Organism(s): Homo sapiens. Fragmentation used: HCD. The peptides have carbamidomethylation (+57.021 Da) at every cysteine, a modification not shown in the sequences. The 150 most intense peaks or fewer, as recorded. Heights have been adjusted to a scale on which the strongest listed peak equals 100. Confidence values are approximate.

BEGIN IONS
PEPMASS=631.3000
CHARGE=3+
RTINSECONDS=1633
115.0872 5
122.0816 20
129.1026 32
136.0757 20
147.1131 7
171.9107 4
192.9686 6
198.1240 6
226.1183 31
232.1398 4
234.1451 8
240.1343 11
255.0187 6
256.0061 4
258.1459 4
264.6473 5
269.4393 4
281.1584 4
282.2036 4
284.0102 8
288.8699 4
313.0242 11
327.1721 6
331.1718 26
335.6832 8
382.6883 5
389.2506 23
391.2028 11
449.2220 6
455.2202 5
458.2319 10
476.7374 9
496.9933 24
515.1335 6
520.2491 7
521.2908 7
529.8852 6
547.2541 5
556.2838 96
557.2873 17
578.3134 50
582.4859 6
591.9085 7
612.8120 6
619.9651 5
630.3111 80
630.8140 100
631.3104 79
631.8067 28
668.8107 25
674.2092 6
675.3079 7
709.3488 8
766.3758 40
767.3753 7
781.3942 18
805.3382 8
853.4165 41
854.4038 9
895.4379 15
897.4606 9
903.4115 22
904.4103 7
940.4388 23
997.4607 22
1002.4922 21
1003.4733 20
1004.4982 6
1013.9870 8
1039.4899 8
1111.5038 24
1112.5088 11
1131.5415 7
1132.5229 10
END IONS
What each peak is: y1 = 147.1131; y2 = 234.1451; y5 = 521.2908; y6 = 578.3134; y7 = 709.3488; y8 = 766.3758; y10 = 940.4388; y11 = 997.4607; y12 = 1111.5038; y14^2 = 668.8107; b3 = 331.1718; b5 = 556.2838; b6^2 = 327.1721; b7 = 781.3942; b7^2 = 391.2028; b8 = 895.4379; b9^2 = 476.7374; b10 = 1039.4899; b10^2 = 520.2491; y1-H2O = 129.1026; y12-H2O^2 = 547.2541; b7-NH3^2 = 382.6883; internal-PQ-CO = 198.1240; internal-PQ = 226.1183; b5+i = 557.2873; y8+i = 767.3753; y12+i = 1112.5088
Suggested sequence: SSRPQPQNGSSGMGSTVSK, strong
Mods: none
Error: -3.8 ppm
Share of listed intensity explained: 43%
Residues whose order the peaks leave open: S1-R3, P4-Q5, S15-V17